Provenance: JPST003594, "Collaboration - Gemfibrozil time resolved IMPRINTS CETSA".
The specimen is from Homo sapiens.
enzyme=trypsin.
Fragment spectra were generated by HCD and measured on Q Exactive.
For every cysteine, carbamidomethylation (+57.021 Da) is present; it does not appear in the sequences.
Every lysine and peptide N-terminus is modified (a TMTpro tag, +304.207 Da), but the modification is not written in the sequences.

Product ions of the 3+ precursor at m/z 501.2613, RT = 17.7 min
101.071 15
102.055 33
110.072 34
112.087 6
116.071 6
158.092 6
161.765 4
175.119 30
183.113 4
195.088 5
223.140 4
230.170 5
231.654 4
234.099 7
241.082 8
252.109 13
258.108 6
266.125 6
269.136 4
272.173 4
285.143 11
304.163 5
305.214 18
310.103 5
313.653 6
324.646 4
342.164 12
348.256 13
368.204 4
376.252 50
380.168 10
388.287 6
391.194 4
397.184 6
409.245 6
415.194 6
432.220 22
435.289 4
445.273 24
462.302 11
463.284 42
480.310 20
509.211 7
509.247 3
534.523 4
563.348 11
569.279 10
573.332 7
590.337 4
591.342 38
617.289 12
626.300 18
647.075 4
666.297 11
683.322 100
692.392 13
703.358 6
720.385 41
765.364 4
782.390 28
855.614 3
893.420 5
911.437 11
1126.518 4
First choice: ASQEVGGHQER
Match confidence: 0.99
Next best: none in contention
Chemical formula: C55[13C]7H101N19[15N]2O22
Monoisotopic mass: 1500.7606 Da
Precursor mass error: +1.0 ppm
Intensity explained: 82%
Bond coverage: 10 of 10
From protein: 182 kDa tankyrase-1-binding protein (TNKS1BP1, Q9C0C2)
Taxon: Homo sapiens
Measured neutral mass: 1500.762 Da
Order not shown by the fragments: none
Peak identities: {"101.071": "immonium Q", "102.055": "immonium E", "110.072": "immonium H", "112.087": "immonium R-NH3", "158.092": "y1-NH3", "175.119": "y1", "195.088": "int. GH", "252.109": "int. GGH", "258.108": "int. QE", "266.125": "int. HQ", "285.143": "y4^2+", "304.163": "y2", "305.214": "cleaved tag", "313.653": "y5^2+", "342.164": "y6^2+", "348.256": "a1", "376.252": "b1", "380.168": "int. GGHQ", "415.194": "y3-NH3", "432.220": "y3", "435.289": "a2", "445.273": "b2-H2O", "463.284": "b2", "563.348": "a3", "569.279": "y4", "573.332": "b3-H2O", "591.342": "b3", "626.300": "y5", "666.297": "y6-NH3", "683.322": "y6", "692.392": "a4", "703.358": "b4-NH3", "720.385": "b4", "765.364": "y7-NH3", "782.390": "y7", "893.420": "y8-H2O", "911.437": "y8", "1126.518": "y10"}